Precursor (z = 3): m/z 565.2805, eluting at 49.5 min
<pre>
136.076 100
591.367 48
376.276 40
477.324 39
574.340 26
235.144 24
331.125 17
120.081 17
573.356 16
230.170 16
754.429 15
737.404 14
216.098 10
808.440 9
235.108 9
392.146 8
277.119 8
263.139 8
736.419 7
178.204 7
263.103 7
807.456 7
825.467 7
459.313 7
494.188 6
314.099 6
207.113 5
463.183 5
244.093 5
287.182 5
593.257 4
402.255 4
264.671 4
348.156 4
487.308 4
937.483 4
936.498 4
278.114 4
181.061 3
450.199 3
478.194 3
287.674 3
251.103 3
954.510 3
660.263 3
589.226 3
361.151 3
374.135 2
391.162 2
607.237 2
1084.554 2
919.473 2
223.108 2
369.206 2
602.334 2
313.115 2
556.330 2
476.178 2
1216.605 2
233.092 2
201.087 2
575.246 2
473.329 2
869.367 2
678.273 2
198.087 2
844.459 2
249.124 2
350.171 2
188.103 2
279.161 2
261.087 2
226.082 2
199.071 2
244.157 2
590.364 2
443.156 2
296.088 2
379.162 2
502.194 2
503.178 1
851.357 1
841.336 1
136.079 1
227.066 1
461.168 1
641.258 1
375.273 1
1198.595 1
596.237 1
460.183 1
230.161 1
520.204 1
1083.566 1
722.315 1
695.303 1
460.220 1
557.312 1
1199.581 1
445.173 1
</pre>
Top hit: VYSQDFEAYNTK(+229.16) (confident, 99%)
Modified residues: a TMT 6/10/11-plex tag on K12 | Molecular formula: C74[13C]4H113N16[15N]O25 | Bond coverage: 10 of 11 | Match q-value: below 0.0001 | Source protein: Apolipoprotein B-100 (Apob, E9Q414) | Residues: 1992-2003 | Protein's organism: Mus musculus | Observed mass: 1692.820 Da
Labelled peaks: imm. F at 120.081, imm. Y at 136.076, internal SQ-CO at 188.103, internal SQ-H2O at 198.087, internal EA at 201.087, internal AY-CO at 207.113, internal SQ at 216.098, internal YS-CO at 223.108, y2-H2O(2+) at 230.161, whole tag at 230.170, internal YS-H2O at 233.092, internal AY at 235.108, a2 at 235.144, internal QD at 244.093, internal FE-CO at 249.124, internal YS at 251.103, internal DF at 263.103, b2 at 263.139, internal FE at 277.119, internal YN at 278.114, y3-H2O(2+) at 287.182, y3-NH3(2+) at 287.674, internal SQD-H2O at 313.115, internal SQD at 331.125, internal FEA at 348.156, b3 at 350.171, internal YSQ-H2O at 361.151, y4-NH3(2+) at 369.206, internal DFE-H2O at 374.135, y1 at 376.276, internal YSQ at 379.162, internal QDF at 391.162, internal DFE at 392.146, internal AYNT at 450.199, y2-H2O at 459.313, b4-H2O at 460.220, internal DFEA at 463.183, y2 at 477.324, internal SQDF at 478.194, internal YSQD at 494.188, internal QDFE at 520.204, y3-H2O at 573.356, y3-NH3 at 574.340, b5-H2O at 575.246, y3 at 591.367, b5 at 593.257, b6-H2O at 722.315, y4-H2O at 736.419, y4-NH3 at 737.404, y4 at 754.429, y5-H2O at 807.456, y5-NH3 at 808.440, y5 at 825.467, b7-H2O at 851.357, b7 at 869.367, y6-H2O at 936.498, y6-NH3 at 937.483, y6 at 954.510, y7-H2O at 1083.566, y7-NH3 at 1084.554, y8-H2O at 1198.595, y8-NH3 at 1199.581, y8 at 1216.605

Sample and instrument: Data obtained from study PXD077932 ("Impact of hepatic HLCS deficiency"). Source organism: Mus musculus. Sample details: run type: fraction series; material: liver; genotype: Hlcs floxed; time: 24 h fasted; tmt mix: eGFP-injected control and iCre-injected Hlcs liver knockout; fraction: 21. Protein cleavage by trypsin. Data were collected with HCD fragmentation on Orbitrap Fusion Lumos.